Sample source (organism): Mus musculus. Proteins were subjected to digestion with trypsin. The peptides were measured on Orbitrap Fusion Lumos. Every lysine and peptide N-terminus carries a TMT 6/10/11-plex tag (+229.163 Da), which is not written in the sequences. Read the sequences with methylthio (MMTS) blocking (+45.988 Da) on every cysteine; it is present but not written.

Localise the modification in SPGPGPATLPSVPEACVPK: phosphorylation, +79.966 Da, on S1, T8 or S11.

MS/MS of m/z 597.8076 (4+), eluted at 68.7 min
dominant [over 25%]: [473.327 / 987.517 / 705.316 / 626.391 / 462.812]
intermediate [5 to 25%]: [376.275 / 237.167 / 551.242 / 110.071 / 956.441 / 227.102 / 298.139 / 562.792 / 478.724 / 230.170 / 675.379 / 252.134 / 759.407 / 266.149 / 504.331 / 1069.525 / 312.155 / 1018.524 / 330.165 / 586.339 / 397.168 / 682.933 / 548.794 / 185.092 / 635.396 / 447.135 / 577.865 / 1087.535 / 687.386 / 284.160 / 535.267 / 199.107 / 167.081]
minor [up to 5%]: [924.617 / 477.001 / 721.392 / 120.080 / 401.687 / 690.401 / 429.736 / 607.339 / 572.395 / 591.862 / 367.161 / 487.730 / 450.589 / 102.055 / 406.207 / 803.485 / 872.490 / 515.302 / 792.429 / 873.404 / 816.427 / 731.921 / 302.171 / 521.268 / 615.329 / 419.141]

The site is S1, that is, S[Phospho]PGPGPATLPSVPEACVPK. ion(s): b1 at 397.168, b3 at 551.242 and b5 at 705.316 | fits: S1 | does not fit: T8. Localization to S1 is in line with b1 at 397.168, b3 at 551.242 and b5 at 705.316; localization to S11 is not.

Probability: 99%
Annotation: immonium E at 102.055, int. PS-H2O at 167.081, int. PS at 185.092, int. PE-CO at 199.107, int. PE at 227.102, intact tag at 230.170, y2²⁺ at 237.167, int. PGP at 252.134, int. PSV-H2O at 266.149, int. PSV at 284.160, int. PEA at 298.139, y1 at 376.275, b1 at 397.168, int. PGPGP at 406.207, int. PEAC at 447.135, y2 at 473.327, b3 at 551.242, y3 at 572.395, b5-H3PO4 at 607.339, b5 at 705.316, y4 at 721.392, y5 at 792.429, b7 at 873.404, b8-H2O at 956.441, y18-H2O²⁺ at 987.517, y7 at 1018.524, b9-H2O at 1069.525, b9 at 1087.535